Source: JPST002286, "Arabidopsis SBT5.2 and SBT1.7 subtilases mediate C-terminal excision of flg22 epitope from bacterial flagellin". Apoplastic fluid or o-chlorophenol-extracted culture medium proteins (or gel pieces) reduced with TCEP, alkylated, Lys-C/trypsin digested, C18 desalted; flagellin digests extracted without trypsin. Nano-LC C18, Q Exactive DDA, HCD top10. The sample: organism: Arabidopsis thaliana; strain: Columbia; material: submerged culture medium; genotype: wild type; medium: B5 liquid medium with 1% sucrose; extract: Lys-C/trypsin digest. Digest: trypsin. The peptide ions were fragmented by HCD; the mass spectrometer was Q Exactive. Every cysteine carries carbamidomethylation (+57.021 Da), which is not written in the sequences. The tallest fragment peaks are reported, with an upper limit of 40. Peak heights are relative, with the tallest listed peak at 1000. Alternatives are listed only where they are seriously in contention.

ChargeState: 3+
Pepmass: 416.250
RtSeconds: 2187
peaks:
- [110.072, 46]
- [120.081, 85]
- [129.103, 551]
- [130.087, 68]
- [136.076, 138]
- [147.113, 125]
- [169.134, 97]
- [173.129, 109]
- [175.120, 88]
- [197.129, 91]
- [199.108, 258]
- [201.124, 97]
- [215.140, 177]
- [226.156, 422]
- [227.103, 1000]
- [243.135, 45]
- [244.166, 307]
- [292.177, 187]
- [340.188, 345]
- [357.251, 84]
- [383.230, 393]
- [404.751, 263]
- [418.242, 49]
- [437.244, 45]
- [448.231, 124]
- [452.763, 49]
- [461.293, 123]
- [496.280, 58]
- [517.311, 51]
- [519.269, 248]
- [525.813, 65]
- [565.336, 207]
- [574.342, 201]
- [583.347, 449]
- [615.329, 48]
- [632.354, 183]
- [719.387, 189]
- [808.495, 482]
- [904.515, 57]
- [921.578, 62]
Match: VPEIPKPELPK [high]
Chemical formula: C59H99N13O16
Bonds covered: 8 of 10
Measured neutral mass: 1245.728 Da
Order not shown by the fragments: P5-K6, P7-E8
Identified fragments: 129.10 y1-H2O | 130.09 y1-NH3 | 147.11 y1 | 169.13 a2 | 197.13 b2 | 226.16 y2-H2O | 244.17 y2 | 292.18 y5++ | 340.19 int(PEI) | 357.25 y3 | 383.23 y10+++ | 404.75 y7++ | 437.24 b8-NH3++ | 461.29 y8++ | 525.81 y9++ | 565.34 y5-H2O | 574.34 y10++ | 583.35 y5 | 808.50 y7 | 921.58 y8
Looks chimeric with: LSIAWSR (2+), giving 175.12 y1 | 201.12 b2 | 448.23 y3 | 519.27 y4 | 632.35 y5 | 719.39 y6